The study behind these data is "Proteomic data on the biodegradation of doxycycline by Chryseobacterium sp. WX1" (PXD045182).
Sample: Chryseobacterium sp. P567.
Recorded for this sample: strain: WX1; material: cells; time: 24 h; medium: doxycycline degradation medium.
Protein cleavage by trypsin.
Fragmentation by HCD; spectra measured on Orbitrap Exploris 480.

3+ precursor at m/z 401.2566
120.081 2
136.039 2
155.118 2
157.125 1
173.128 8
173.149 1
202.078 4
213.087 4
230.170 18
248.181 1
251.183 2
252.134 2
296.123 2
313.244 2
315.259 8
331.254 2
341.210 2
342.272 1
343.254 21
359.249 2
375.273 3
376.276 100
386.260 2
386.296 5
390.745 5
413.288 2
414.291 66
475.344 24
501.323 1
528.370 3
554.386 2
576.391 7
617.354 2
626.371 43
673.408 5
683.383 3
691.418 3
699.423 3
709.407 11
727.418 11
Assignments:
376.276  y1 +K(tmt)
475.344  y2 +V
576.391  y3 +T
691.418  y4 +D
343.254  b1 +(tmt)-I
414.291  b2 +A
626.371  b4 +PD
727.418  b5 +T
359.249  y1-NH3
673.408  y4-H2O
709.407  b5-H2O
315.259  a1
386.296  a2
699.423  a5
213.087  int(PD)
230.170  cleaved tag
Peptide call: (tmt)-IAPDTVK(tmt) 0.99
Molecular formula: C49[13C]8H98N10[15N]2O15 | Calculated monoisotopic mass: 1200.7484 Da | Matched intensity: 86% | Measured neutral mass: 1200.748 Da